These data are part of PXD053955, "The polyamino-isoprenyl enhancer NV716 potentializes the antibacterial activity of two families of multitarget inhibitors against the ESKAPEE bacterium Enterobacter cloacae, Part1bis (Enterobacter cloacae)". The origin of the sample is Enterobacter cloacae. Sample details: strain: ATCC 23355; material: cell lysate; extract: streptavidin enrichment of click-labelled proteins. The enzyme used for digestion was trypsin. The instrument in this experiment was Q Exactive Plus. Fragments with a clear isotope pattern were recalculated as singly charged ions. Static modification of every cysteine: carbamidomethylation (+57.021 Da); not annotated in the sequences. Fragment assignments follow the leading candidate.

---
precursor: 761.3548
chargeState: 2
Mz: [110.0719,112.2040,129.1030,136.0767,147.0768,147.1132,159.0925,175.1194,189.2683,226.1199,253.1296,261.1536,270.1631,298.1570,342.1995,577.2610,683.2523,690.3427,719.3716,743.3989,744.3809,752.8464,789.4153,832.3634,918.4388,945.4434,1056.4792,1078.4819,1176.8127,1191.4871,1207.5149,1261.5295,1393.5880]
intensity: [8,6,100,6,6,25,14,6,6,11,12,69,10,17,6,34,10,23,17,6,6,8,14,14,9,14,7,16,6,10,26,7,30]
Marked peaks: 129.1030 y1-H2O, 261.1536 y2, 577.2610 y5, 1393.5880 y11, 1207.5149 y10, 147.1132 y1, 690.3427 y6, 298.1570 b2-NH3, 1078.4819 y9, 159.0925 imm(W), 832.3634 b6, 945.4434 b7, 789.4153 y7, 918.4388 y8, 752.8464 precursor-NH3 2+, 1261.5295 b10, 342.1995 int(EVI)
Proposed peptides:
1) KWECEVISNDNK (99%)
Formula: C64H100N18O23S; Calculated mass: 1520.6929 Da; Precursor mass error: +1.4 ppm; Bond coverage: 9 of 11; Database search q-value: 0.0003; Protein match: Na(+)-translocating NADH-quinone reductase subunit F (nqrF, A0AAW6NN92); Species: Enterobacter cloacae; Precursor neutral mass: 1520.695 Da; Order not fixed by the main ion series: S8-D10